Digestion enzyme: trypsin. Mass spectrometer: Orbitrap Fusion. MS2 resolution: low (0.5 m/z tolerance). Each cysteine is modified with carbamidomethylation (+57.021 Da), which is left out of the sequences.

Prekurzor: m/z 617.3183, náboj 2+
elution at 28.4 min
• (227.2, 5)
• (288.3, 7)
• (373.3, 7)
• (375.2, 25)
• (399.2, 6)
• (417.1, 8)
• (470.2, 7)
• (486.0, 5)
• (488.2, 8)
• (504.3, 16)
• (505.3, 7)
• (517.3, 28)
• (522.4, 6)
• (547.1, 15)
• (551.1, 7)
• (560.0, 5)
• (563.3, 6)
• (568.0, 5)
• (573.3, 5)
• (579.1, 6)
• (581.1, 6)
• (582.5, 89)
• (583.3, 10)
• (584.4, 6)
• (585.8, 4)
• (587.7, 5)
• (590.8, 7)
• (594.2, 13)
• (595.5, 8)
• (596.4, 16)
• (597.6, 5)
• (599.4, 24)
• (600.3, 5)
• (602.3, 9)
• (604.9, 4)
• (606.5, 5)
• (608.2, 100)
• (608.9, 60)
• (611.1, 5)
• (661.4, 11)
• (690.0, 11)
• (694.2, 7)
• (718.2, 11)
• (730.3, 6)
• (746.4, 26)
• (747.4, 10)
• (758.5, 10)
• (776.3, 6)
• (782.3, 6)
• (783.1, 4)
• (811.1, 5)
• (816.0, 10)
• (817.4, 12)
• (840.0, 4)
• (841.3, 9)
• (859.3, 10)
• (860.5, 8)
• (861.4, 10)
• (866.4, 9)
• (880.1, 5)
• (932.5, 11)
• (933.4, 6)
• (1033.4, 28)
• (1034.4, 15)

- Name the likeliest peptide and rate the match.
  SLTDAEIESIR (almost certain)

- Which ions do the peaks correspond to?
  288.3 -> y(2); 375.2 -> y(3); 399.2 -> b(4)-H2O; 417.1 -> b(4); 470.2 -> b(5)-H2O; 488.2 -> b(5); 504.3 -> y(4); 517.3 -> y(9)²⁺; 608.2 -> p-H2O²⁺; 730.3 -> b(7); 746.4 -> y(6); 747.4 -> y(6)+i; 817.4 -> y(7); 841.3 -> b(8)-H2O; 859.3 -> b(8); 932.5 -> y(8); 933.4 -> y(8)+i; 1033.4 -> y(9); 1034.4 -> y(9)+i

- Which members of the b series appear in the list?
  b4, b5, b7 and b8.

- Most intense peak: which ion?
  Peak at m/z 608.2, assigned p-H2O²⁺: the whole peptide after loss of water.

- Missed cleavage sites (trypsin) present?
  There are none.